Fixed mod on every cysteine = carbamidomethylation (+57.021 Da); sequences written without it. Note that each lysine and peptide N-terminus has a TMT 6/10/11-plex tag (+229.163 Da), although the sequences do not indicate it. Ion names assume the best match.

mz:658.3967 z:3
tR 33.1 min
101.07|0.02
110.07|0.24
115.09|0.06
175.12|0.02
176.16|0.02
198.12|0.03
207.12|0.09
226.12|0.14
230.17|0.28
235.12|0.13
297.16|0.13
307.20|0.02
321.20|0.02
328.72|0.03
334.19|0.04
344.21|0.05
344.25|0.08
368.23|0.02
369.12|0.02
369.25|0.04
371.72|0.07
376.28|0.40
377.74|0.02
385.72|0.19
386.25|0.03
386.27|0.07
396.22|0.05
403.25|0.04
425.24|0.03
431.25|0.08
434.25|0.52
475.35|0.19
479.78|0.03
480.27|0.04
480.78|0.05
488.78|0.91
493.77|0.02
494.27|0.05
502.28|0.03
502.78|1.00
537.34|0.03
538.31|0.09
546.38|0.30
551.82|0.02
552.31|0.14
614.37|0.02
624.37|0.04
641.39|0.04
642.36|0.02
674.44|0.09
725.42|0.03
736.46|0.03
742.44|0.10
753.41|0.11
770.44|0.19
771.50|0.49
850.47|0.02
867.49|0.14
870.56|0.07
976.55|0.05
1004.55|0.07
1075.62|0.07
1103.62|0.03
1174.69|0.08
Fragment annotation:
101.07: immonium Q
110.07: immonium H
198.12: int(PQ-CO)
207.12: int(PH-CO)
226.12: int(PQ)
230.17: cleaved tag
235.12: int(PH)
297.16: int(PQA)
321.20: b4++
334.19: int(PHV)
376.28: y1+
377.74: y5-NH3++
385.72: b5++
386.25: y5++
386.27: b1+
396.22: int(VPQA)
425.24: b6-H2O++
434.25: b6++
475.35: y2+
493.77: b7-H2O++
494.27: b7-NH3++
502.78: b7++
537.34: b3-NH3+
546.38: y3+
552.31: b8++
624.37: b4-NH3+
641.39: b4+
674.44: y4+
742.44: a5+
753.41: b5-NH3+
770.44: b5+
771.50: y5+
850.47: b6-NH3+
867.49: b6+
870.56: y6+
976.55: a7+
1004.55: b7+
1075.62: a8+
1103.62: b8+
Proposed peptides:
1) RPASEPHVVPQAVK - 0.99
Modifications: only the fixed ones | Formula: C83[13C]8H151N23[15N]2O23 | Calculated mass: 1972.1624 Da | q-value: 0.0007 | Species: Mus musculus | Precursor neutral mass: 1972.168 Da | Order not shown by the fragments: P2-S4

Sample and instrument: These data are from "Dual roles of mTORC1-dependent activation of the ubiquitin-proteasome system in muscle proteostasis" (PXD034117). The sample under study is from Mus musculus. Experimental condition: material: skeletal muscle. The proteins were cleaved with trypsin. Note that the instrument was Q Exactive HF.